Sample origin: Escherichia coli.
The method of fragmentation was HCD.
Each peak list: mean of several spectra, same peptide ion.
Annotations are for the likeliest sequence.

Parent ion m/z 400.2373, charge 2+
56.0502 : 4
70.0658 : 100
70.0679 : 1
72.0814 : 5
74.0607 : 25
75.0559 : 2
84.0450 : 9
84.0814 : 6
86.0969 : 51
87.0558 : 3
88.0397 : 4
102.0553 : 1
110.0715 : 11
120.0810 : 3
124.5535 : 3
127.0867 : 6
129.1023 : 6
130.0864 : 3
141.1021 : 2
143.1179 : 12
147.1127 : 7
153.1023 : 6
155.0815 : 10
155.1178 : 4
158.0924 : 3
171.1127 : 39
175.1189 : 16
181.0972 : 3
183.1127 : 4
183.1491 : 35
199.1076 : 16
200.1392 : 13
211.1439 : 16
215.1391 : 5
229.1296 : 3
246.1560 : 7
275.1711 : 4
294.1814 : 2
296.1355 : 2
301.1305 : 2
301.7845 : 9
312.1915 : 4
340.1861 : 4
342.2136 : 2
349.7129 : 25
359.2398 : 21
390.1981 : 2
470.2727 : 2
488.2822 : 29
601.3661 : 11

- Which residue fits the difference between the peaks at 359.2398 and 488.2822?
  A gap of 129.0424 fits glutamate (E), residue mass 129.0426.

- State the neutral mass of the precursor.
  The neutral mass is 798.460 Da, from (m/z − 1.00728) × 2.

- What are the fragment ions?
  175.1189 y1+, 246.1560 y2+, 359.2398 y3+, 488.2822 y4+, 601.3661 y5+, 349.7129 y6++, 199.1076 b2+, 312.1915 b3+, 158.0924 y1-NH3+, 229.1296 y2-NH3+, 342.2136 y3-NH3+, 470.2727 y4-H2O+, 181.0972 b2-H2O+, 294.1814 b3-H2O+, 74.0607 a1+, 171.1127 a2+, 183.1491 int PL-CO, 211.1439 int PL, 340.1861 int PLE, 70.0658 P immonium, 84.0450 E-H2O immonium, 86.0969 L/I immonium, 102.0553 E immonium

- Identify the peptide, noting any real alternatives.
  TPLELAR - secure

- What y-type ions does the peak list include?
  y1, y2, y3, y4, y5 and y6.